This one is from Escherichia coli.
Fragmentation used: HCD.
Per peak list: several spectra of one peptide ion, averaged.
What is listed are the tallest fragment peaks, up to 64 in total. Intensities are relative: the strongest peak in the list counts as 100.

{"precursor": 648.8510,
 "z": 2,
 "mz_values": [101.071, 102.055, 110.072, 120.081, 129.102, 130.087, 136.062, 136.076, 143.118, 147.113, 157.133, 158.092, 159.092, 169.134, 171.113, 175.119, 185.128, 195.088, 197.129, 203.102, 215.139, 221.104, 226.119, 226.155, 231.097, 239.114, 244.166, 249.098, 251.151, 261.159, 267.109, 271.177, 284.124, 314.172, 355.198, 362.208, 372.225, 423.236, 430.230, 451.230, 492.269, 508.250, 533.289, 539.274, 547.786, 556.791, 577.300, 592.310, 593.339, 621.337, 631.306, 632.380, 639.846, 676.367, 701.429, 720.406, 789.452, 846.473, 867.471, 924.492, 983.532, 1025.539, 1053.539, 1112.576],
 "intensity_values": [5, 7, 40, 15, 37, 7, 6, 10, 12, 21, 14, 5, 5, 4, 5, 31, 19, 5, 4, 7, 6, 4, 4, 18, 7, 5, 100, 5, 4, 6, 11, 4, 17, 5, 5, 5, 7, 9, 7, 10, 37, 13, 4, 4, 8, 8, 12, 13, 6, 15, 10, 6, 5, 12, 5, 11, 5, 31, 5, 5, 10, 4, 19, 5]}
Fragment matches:
  244.166 y2
  110.072 imm. H
  129.102 y1-H2O
  492.269 y9++
  846.473 y8
  147.113 y1
  185.128 b2
  1053.539 b10
  226.155 y2-H2O
  284.124 int GEP
  621.337 b6
  120.081 imm. F
  157.133 a2
  592.310 y11++
  508.250 b5
  143.118 int GI-CO
  577.300 y5
  676.367 y6
  720.406 b7
  267.109 int EH
  983.532 y9
  451.230 b4
  423.236 a4
  556.791 y10++
  547.786 y10-H2O++
  102.055 imm. E
  130.087 y1-NH3
  430.230 y4
  593.339 a6
  171.113 int GI
  249.098 int EH-H2O
  639.846 precursor-H2O++
  355.198 y3-H2O
  789.452 y7
  924.492 b9
  239.114 int EH-CO
  314.172 b3
  1112.576 y10
  867.471 b8
  195.088 int HG
  1025.539 a10
Putative peptide: LAEHGIVFGEPK, probability 99%
Modifications: none | Formula: C60H93N15O17 | Intensity explained: 79% | Protein: Dihydrolipoyl dehydrogenase (lpdA, P0A9P0) | Position in protein: 69-80 | Species: Escherichia coli | Residues whose order the peaks leave open: none